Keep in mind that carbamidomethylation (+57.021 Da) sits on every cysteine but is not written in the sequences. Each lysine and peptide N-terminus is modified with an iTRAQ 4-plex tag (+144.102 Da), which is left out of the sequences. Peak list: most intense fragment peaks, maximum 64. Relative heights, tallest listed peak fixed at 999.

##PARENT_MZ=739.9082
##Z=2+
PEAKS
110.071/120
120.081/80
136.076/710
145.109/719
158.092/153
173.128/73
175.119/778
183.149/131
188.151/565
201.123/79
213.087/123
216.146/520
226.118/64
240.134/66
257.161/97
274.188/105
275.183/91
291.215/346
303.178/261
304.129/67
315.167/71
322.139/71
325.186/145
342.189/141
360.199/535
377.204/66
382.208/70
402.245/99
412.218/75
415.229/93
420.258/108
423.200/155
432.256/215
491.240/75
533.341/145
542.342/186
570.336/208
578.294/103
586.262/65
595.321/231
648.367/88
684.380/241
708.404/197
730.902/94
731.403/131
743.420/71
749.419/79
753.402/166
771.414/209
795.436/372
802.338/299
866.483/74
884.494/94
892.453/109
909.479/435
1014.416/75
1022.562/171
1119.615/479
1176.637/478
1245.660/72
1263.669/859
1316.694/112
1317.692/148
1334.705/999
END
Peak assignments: 136.08 = Imm-Y | 145.11 = tag ion | 158.09 = y(1)-NH3+ | 173.13 = int(SL-CO) | 175.12 = y(1)+ | 188.15 = a(1)+ | 201.12 = int(SL) | 216.15 = b(1)+ | 257.16 = y(2)-NH3+ | 274.19 = y(2)+ | 275.18 = a(2)+ | 303.18 = b(2)+ | 304.13 = int(YGT-H2O) | 315.17 = int(LNS) | 322.14 = int(YGT) | 325.19 = int(PLN) | 342.19 = b(3)-H2O+ | 360.20 = b(3)+ | 382.21 = int(GPLN) | 412.22 = int(PLNS) | 415.23 = y(4)-NH3+ | 432.26 = y(4)+ | 542.34 = a(5)+ | 570.34 = b(5)+ | 578.29 = y(5)-NH3+ | 595.32 = y(5)+ | 684.38 = b(6)+ | 708.40 = y(6)+ | 730.90 = precursor-H2O++ | 731.40 = precursor-H2O++ isotope | 743.42 = a(7)+ | 753.40 = b(7)-H2O+ | 771.41 = b(7)+ | 795.44 = y(7)+ | 866.48 = b(8)-H2O+ | 884.49 = b(8)+ | 892.45 = y(8)-NH3+ | 909.48 = y(8)+ | 1022.56 = y(9)+ | 1119.62 = y(10)+ | 1176.64 = y(11)+ | 1245.66 = y(12)-H2O+ | 1263.67 = y(12)+
Best match: ASGPLNSLYGTVR
Probability: 99%
Competing matches: none close
Chemical formula: C62[13C]3H107N18[15N]O20
Precursor mass error: +0.5 ppm
Intensity explained: 75%
Bond coverage: 11 of 12
From protein: Prominin-2 (Prom2, Q3UUY6)
Position in protein: 56-68
Neutral mass: 1477.802 Da
Residues the ladder does not order: G10-T11

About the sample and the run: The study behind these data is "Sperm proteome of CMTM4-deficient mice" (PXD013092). The sample under study is from Mus musculus. Recorded for this sample: material: sperm; itraq mix: Cmtm4 knockout and wild type. Proteolysis: trypsin. Spectrometer: Q Exactive.